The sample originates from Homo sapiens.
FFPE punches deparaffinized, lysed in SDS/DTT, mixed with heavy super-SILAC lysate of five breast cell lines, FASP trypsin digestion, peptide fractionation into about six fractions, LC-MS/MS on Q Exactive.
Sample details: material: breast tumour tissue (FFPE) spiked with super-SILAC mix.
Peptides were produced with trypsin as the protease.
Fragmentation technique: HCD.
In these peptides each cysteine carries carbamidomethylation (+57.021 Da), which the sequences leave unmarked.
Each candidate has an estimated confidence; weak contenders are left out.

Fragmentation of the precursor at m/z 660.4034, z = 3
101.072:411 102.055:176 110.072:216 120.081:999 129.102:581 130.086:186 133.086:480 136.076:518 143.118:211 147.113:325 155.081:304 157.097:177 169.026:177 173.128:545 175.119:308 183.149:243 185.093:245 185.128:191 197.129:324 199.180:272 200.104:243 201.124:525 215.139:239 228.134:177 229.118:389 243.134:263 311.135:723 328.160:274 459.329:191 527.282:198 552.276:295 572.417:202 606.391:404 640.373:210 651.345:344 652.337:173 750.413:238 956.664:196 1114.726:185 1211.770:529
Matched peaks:
147.113,y1 +K
459.329,y4 +KAL
572.417,y5 +I
956.664,y9
1114.726,y11 +SA
1211.770,y12 +P
606.391,y12^2
200.104,b2 +QA
328.160,b3 +Q
129.102,y1-H2O
130.086,y1-NH3
311.135,b3-NH3
552.276,b5-H2O
651.345,b6-H2O
652.337,b6-NH3
750.413,b7-H2O
101.072,a1
527.282,PSASAL internal
102.055,imm(E)
Proposed peptide: QAQIEVVPSASALIIKALK
Est. probability: 90%
Elemental formula: C90H159N23O26
Monoisotopic mass: 1978.1827 Da
Precursor error: +2.9 ppm
Intensity explained: 46%
Bonds covered: 8 of 18
Protein's organism: Homo sapiens
Measured neutral mass: 1978.188 Da
Residues whose order the peaks leave open: Q1-A2, I4-V7, S9-A10, S11-I14, K16-L18